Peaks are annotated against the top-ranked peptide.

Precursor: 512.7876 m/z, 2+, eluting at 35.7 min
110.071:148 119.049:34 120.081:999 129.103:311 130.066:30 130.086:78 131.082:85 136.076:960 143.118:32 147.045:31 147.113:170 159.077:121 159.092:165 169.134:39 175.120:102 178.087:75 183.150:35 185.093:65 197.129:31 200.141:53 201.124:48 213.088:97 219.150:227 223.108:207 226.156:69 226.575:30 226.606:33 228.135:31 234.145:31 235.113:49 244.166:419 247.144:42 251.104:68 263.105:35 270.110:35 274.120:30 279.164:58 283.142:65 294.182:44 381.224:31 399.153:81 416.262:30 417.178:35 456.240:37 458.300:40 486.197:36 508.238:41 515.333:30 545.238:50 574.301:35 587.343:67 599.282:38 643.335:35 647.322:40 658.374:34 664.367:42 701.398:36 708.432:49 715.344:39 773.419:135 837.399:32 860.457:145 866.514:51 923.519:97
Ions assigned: y1 147.113, y2 294.182, y6 708.432, y9 923.519, b2 159.077, y1-H2O 129.103, y1-NH3 130.086, b9-H2O 860.457, a2 131.082, Imm-F 120.081
Hits:
1) TGGTSLTLFK [99%]
Formula: C46H77N11O15
Theoretical neutral mass: 1023.5601 Da
Precursor error: +0.6 ppm
Intensity explained: 32%
Cleavages seen: 5 of 9
Order taken from the database: G3-T4, S5-L8

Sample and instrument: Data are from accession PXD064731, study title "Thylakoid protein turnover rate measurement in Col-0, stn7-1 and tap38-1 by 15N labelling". The analysed material came from Arabidopsis thaliana. enzyme=trypsin. The mass spectrometer used was Orbitrap Exploris 240, with HCD as the fragmentation method.